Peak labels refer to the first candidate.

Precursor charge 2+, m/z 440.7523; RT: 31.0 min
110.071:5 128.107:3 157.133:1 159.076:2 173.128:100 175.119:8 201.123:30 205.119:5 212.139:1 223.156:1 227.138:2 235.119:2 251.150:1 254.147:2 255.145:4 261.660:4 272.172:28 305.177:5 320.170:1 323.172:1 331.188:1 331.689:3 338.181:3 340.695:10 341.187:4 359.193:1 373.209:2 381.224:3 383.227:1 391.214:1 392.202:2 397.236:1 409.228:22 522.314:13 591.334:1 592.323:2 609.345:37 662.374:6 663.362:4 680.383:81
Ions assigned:
immonium H: 110.07
int. AS: 159.08
a(2): 173.13
y(1): 175.12
b(2): 201.12
int. LH-CO: 223.16
int. HP: 235.12
int. LH: 251.15
b(3)-H2O: 254.15
y(2)-NH3: 255.15
y(4)(2+): 261.66
y(2): 272.17
int. SLH-H2O: 320.17
y(6)-H2O(2+): 331.69
int. SLH: 338.18
y(6)(2+): 340.70
b(4): 359.19
y(3)-NH3: 392.20
y(7)(2+): 397.24
y(3): 409.23
y(4): 522.31
y(5)-NH3: 592.32
y(6)-H2O: 662.37
y(6)-NH3: 663.36
y(6): 680.38
Rank 1: SLASLHPR, probability 99%
Theoretical neutral mass: 879.4926 Da; Bond coverage: 6 of 7; Species: Homo sapiens; Order not fixed by the main ion series: A3-S4

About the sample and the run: The biological material was derived from Homo sapiens. Ion dissociation was performed by HCD.